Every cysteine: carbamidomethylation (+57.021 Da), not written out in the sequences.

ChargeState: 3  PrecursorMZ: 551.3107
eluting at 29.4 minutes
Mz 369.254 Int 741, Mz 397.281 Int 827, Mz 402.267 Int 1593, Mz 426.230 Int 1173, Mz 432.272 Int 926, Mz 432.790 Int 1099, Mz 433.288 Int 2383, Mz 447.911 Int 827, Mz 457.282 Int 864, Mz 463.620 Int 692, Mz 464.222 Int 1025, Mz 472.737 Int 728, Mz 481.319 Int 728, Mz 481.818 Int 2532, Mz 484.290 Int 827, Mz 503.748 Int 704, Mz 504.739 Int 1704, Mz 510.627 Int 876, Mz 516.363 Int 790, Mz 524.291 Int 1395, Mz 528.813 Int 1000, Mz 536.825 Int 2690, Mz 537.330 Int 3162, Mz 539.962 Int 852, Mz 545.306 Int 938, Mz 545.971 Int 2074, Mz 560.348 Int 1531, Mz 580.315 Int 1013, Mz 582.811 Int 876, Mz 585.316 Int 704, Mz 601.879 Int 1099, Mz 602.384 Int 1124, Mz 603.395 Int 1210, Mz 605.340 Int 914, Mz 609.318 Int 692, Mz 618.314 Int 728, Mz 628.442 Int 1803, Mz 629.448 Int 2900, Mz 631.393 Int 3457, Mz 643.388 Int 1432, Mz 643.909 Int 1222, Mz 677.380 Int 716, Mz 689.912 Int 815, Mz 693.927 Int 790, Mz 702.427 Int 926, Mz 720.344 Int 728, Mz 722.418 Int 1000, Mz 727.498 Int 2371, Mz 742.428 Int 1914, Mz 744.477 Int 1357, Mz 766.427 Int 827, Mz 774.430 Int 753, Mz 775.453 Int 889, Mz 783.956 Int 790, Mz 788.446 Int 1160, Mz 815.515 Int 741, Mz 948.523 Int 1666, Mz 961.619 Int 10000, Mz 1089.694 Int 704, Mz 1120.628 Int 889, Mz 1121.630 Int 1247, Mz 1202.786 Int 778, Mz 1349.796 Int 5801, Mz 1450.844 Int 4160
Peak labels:
| m/z | ion |
|---|---|
| 402.267 | y4+ |
| 628.442 | y6+ |
| 727.498 | y7+ |
| 432.790 | y8++ |
| 961.619 | y9+ |
| 481.319 | y9++ |
| 1089.694 | y10+ |
| 1202.786 | y11+ |
| 601.879 | y11++ |
| 1349.796 | y12+ |
| 1450.844 | y13+ |
| 484.290 | y13+++ |
| 536.825 | y10-NH3++ |
| 774.430 | y14-NH3++ |
| 503.748 | b9-H2O++ |
| 545.306 | parent-H2O+++ |
| 397.281 | int. VILA |
| 631.393 | int. PHVILA |
| 537.330 | y10-NH3++ 13C |
| 602.384 | y11++ 13C |
ID: SNTM[Oxidation]LQPHVILAIAK
Confidence: near certain
Other possibilities: none close
Mods: oxidation on M4
Chemical formula: C73H126N20O21S
Error: -1.5 ppm
Bonds covered: 9 of 14
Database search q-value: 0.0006
Neutral mass: 1650.910 Da

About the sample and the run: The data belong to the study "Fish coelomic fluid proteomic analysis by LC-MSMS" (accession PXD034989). Sample conditions: organism: Oncorhynchus mykiss. Digestion of the proteins employed trypsin. Analysis was carried out on timsTOF Pro.